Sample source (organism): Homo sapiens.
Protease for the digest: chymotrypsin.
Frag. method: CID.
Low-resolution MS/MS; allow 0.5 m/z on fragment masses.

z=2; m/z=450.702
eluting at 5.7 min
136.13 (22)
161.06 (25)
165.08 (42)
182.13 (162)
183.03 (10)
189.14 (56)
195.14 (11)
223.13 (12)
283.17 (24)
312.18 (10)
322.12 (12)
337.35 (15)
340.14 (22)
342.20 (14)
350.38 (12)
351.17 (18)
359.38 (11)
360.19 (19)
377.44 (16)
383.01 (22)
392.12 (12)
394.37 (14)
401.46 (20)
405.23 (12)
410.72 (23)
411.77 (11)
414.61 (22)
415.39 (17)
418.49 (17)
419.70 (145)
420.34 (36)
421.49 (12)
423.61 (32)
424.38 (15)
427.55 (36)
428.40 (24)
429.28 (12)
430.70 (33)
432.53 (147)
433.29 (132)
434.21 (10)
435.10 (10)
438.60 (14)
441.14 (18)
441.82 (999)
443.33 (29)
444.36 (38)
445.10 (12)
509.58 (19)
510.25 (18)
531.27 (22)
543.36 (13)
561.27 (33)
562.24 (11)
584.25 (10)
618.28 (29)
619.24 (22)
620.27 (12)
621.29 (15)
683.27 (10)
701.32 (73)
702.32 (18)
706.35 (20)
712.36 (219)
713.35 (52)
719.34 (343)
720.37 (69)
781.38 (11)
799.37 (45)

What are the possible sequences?
TSKDEGTY
Probability: 0.99

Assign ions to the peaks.
- 441.82: prec-18^2+
- 719.34: b7
- 712.36: y6
- 182.13: y1
- 701.32: b7-18
- 720.37: b7 M+1
- 189.14: b2
- 713.35: y6 M+1
- 799.37: y7
- 165.08: y1-17
- 561.27: b5
- 618.28: b6
- 161.06: a2
- 283.17: y2
- 136.13: imm(Y)
- 340.14: y3
- 562.24: b5 M+1

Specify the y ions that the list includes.
y1, y2, y3, y6 and y7.

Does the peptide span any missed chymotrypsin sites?
No.